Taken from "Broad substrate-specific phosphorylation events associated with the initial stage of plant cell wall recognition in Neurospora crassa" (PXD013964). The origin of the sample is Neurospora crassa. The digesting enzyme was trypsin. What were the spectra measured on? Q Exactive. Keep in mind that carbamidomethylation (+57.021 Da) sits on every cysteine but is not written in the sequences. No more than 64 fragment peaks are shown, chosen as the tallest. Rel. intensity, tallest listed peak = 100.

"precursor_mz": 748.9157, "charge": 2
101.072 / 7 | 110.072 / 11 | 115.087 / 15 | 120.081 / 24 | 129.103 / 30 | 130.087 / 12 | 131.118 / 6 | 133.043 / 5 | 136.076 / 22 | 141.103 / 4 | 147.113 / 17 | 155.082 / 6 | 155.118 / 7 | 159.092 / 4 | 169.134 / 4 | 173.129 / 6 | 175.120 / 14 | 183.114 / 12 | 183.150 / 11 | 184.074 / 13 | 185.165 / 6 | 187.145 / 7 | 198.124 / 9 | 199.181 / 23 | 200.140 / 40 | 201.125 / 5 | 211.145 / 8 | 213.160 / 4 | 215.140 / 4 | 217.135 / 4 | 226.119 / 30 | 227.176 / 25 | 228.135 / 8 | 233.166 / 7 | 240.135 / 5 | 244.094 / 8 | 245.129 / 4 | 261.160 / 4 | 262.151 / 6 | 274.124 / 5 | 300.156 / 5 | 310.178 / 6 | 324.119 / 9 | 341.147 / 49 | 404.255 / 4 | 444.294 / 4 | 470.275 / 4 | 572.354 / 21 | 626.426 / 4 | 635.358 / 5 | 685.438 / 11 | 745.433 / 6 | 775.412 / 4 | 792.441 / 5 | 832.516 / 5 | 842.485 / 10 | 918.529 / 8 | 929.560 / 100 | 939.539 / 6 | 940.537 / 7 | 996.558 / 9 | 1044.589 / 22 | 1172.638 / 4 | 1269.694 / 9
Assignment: NLPQDPFLGAGLVR
Confidence in the match: secure
Next best: none
Formula: C68H109N19O19
Calculated monoisotopic mass: 1495.8147 Da
Share of listed intensity explained: 43%
Backbone bonds with an ion: 9 of 13
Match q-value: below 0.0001
Residues whose order the peaks leave open: N1-L2, G9-A10, G11-V13
Marked peaks: imm. Q (101.072), imm. F (120.081), y(1) (175.120), a(2) (200.140), b(2) (228.135), internal PQD (341.147), y(4) (444.294), y(6) (572.354), y(12)^2 (635.358), y(7) (685.438), y(8) (832.516), y(9) (929.560), y(10) (1044.589), y(11) (1172.638), y(12) (1269.694)